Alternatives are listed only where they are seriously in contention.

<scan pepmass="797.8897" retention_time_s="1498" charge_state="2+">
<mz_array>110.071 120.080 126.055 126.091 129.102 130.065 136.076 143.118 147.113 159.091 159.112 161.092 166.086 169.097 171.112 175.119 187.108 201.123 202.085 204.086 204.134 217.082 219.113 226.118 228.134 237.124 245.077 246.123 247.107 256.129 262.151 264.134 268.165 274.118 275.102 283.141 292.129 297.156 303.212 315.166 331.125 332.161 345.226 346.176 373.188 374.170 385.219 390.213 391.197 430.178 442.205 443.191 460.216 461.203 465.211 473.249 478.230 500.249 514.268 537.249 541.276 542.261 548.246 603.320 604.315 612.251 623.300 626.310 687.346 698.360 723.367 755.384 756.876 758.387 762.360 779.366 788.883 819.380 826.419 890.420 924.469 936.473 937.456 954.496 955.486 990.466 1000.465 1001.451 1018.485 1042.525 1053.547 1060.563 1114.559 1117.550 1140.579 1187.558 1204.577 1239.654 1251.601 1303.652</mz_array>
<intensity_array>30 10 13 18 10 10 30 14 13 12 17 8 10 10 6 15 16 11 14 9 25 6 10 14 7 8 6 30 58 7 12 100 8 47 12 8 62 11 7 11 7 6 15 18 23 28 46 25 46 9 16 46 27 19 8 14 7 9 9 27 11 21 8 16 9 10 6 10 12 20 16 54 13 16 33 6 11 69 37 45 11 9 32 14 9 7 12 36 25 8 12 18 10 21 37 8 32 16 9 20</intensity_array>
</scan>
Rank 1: QYVSVQAGPQM[Oxidation]WGK (0.99)
Calculated mass: 1593.7610 Da
Mass error: +2.4 ppm
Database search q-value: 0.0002
Protein match: Hemolectin (Hml, Q9U5D0)
Neutral mass: 1593.765 Da
Fragment assignments:
y1: 147.113
y2: 204.134
y3: 390.213
y4: 537.249
y6: 762.360
y7: 819.380
y8: 890.420
y9: 1018.485
y10: 1117.550
y11: 1204.577
y12: 1303.652
b2: 292.129
b3: 391.197
b4: 478.230
y1-H2O: 129.102
y2-NH3: 187.108
y4-CH4SO: 473.249
y6-CH4SO: 698.360
y7-CH4SO: 755.384
y8-CH4SO: 826.419
y9-NH3: 1001.451
y10-CH4SO: 1053.547
y11-CH4SO: 1140.579
y12-CH4SO: 1239.654
b2-H2O: 274.118
b2-NH3: 275.102
b3-H2O: 373.188
b3-NH3: 374.170
b4-H2O: 460.216
b4-NH3: 461.203
b6-H2O: 687.346
b7-H2O: 758.387
b11-H2O: 1187.558
a2: 264.134
parent-H2O^2+: 788.883
int PQ: 226.118
int VQ: 228.134
int GPQ: 283.141
int SVQ-H2O: 297.156
int SVQ: 315.166
int GPQM[Oxidation]: 430.178
Imm-Y: 136.076
Imm-W: 159.091

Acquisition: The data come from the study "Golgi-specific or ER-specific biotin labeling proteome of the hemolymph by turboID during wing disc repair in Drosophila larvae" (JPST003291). The sample comes from Drosophila melanogaster. The digesting enzyme was trypsin. MS instrument: Q Exactive | fragmentation: HCD.